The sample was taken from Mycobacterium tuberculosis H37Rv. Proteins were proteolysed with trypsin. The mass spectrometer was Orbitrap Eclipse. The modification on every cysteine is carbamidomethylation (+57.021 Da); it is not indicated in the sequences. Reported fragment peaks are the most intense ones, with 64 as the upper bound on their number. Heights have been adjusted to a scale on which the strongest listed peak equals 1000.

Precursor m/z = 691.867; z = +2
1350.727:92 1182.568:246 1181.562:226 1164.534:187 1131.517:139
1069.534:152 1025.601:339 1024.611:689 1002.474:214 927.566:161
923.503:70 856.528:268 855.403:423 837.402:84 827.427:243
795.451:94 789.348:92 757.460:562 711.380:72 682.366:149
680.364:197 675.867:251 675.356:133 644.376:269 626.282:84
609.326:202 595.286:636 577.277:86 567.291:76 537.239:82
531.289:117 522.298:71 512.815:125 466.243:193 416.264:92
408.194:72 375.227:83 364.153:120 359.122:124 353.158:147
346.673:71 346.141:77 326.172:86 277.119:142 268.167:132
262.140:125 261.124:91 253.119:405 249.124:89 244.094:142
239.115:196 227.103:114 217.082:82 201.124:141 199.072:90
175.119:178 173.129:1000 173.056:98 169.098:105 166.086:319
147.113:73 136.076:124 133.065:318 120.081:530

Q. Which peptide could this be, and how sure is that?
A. DGADPAVIIDQLR
P(correct): 0.99

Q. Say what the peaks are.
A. 1024.611 is y9 | 757.460 is y6 | 644.376 is y5 | 856.528 is y7 | 175.119 is y1 | 927.566 is y8 | 244.094 is b3 | 268.167 is int. PAV | 512.815 is y9^2 | 359.122 is b4 | 531.289 is y4 | 173.056 is b2 | 416.264 is y3 | 626.282 is b7
Likely co-fragmented peptide: SLNNQFASFIDK (2+, m/z 692.35): 147.113 is y1 | 201.124 is b2 | 262.140 is y2 | 375.227 is y3 | 522.298 is y4 | 609.326 is y5 | 680.364 is y6 | 827.427 is y7 | 1069.534 is y9